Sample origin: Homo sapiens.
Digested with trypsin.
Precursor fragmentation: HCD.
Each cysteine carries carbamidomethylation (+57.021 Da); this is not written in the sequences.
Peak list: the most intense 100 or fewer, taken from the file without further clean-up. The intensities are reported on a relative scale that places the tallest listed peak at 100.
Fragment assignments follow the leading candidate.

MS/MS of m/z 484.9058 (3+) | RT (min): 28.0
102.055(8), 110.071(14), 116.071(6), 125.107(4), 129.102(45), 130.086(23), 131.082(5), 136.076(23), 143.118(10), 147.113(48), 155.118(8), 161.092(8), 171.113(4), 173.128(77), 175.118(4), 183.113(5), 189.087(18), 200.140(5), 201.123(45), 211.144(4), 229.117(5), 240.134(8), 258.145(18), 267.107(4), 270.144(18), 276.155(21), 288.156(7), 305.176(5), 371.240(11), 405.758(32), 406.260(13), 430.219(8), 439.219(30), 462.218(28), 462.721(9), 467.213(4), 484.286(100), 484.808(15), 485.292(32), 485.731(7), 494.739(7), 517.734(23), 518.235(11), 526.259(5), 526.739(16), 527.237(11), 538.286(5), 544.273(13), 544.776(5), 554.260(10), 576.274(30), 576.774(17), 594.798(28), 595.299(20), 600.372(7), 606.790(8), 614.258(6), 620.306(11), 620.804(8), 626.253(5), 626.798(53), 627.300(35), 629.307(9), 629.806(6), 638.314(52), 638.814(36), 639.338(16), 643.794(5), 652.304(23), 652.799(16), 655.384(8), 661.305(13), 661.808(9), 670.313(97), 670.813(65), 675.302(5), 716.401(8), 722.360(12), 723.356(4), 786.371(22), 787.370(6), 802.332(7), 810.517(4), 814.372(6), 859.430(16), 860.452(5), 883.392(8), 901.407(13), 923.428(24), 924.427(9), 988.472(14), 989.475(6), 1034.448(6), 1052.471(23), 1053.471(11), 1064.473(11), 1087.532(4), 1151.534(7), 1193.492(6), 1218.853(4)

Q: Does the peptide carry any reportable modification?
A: Yes. Modification(s): oxidation on M7.

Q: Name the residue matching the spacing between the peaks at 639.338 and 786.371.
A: gap=147.033; residue=methionine (M) with oxidation; residue mass=147.035

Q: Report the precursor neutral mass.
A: Using (m/z − 1.00728) × 3, the mass is 1451.696 Da.

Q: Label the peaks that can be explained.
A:
m/z 147.113: y1
m/z 276.155: y2
m/z 439.219: y3
m/z 538.286: y4
m/z 639.338: y5
m/z 786.371: y6
m/z 923.428: y7
m/z 462.218: y7(2+)
m/z 1052.471: y8
m/z 526.739: y8(2+)
m/z 1151.534: y9
m/z 576.274: y9(2+)
m/z 626.798: y10(2+)
m/z 670.313: y11(2+)
m/z 201.123: b2
m/z 814.372: b7
m/z 129.102: y1-H2O
m/z 130.086: y1-NH3
m/z 258.145: y2-H2O
m/z 859.430: y7-CH4SO
m/z 430.219: y7-CH4SO(2+)
m/z 988.472: y8-CH4SO
m/z 494.739: y8-CH4SO(2+)
m/z 517.734: y8-H2O(2+)
m/z 544.273: y9-CH4SO(2+)
m/z 594.798: y10-CH4SO(2+)
m/z 638.314: y11-CH4SO(2+)
m/z 661.305: y11-H2O(2+)
m/z 183.113: b2-H2O
m/z 173.128: a2
m/z 161.092: ST-CO internal
m/z 189.087: ST internal
m/z 229.117: VE internal
m/z 267.107: EH internal
m/z 270.144: STV-H2O internal
m/z 288.156: STV internal
m/z 102.055: Imm-E
m/z 110.071: Imm-H
m/z 136.076: Imm-Y
m/z 462.721: y7(2+) isotope
m/z 518.235: y8-H2O(2+) isotope
m/z 527.237: y8(2+) isotope
m/z 544.776: y9-CH4SO(2+) isotope
m/z 576.774: y9(2+) isotope
m/z 595.299: y10-CH4SO(2+) isotope
m/z 627.300: y10(2+) isotope
m/z 638.814: y11-CH4SO(2+) isotope
m/z 661.808: y11-H2O(2+) isotope
m/z 670.813: y11(2+) isotope
m/z 787.370: y6 isotope
m/z 924.427: y7 isotope
m/z 989.475: y8-CH4SO isotope
m/z 1053.471: y8 isotope

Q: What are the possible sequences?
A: LSTVEHM(+15.99)TVYEK (confident)